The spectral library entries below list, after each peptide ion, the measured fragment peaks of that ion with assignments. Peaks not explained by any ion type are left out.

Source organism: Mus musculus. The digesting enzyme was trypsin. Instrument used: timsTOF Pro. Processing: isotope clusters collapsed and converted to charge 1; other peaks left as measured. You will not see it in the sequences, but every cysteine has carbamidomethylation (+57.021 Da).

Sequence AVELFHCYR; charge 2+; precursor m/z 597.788
300.1532 19 b(3)
338.1770 27 y(2)
498.2094 49 y(3)
512.7288 8 y(7)²⁺
618.2428 20 y(4)-NH3
635.2703 100 y(4)
782.3387 54 y(5)
878.3866 10 y(6)-NH3
895.4219 46 y(6)
1024.4603 51 y(7)
1123.5327 9 y(8)
Estimated confidence: 0.99

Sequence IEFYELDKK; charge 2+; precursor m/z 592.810
275.2043 8 y(2)
372.1894 4 b(3)-H2O
440.1776 17 int EFY
503.3106 8 y(4)
511.2420 10 b(8)-NH3²⁺
521.2212 8 int YELD
553.2604 8 b(4)
615.3358 5 y(5)-NH3
632.3549 28 y(5)
778.3781 5 y(6)-NH3
795.4280 41 y(6)
942.4860 100 y(7)
1053.5353 5 y(8)-H2O
1071.5315 43 y(8)
Estimated confidence: 0.99